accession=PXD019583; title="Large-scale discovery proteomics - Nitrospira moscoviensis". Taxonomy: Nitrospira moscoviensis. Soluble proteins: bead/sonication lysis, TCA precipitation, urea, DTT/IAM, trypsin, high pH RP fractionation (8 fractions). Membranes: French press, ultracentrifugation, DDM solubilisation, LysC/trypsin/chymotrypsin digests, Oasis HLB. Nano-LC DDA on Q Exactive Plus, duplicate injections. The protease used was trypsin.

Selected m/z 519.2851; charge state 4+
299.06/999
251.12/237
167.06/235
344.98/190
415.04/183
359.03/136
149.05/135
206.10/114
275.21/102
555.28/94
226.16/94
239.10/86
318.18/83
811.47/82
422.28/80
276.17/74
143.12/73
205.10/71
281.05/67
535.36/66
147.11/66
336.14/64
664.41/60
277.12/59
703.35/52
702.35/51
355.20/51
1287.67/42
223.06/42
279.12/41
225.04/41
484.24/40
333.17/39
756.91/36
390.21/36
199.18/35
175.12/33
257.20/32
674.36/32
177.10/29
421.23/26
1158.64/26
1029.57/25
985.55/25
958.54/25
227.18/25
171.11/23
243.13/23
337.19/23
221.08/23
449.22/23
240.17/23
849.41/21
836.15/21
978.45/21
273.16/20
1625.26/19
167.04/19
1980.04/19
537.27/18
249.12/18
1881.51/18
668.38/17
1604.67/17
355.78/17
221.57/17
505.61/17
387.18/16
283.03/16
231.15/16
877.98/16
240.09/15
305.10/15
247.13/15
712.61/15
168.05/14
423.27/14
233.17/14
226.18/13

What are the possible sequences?
1) MFGLIPKEEAFFELFKK 0.99

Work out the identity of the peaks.
a2+ 251.12 | y2+ 275.21 | int(PKEEA) 555.28 | int(FGL) 318.18 | y6+ 811.47 | y3+ 422.28 | y4+ 535.36 | y1+ 147.11 | b3+ 336.14 | y5+ 664.41 | int(PKEEAF) 702.35 | int(PKE) 355.20 | y10+ 1287.67 | b2+ 279.12 | int(PKEE) 484.24 | y12++ 756.91 | int(FEL) 390.21 | y2-H2O+ 257.20 | a4+ 421.23 | y9+ 1158.64 | y8+ 1029.57 | y7+ 958.54 | int(PKE-H2O) 337.19 | b4+ 449.22 | int(FFEL) 537.27

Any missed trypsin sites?
Missed after K7 and K16; count 2.

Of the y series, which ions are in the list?
y1, y2, y3, y4, y5, y6, y7, y8, y9, y10 and y12.

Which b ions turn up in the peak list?
b2, b3 and b4.

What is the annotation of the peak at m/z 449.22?
What appears at m/z 449.22 is b4+, namely the first 4 residues (MFGL), charge 1+.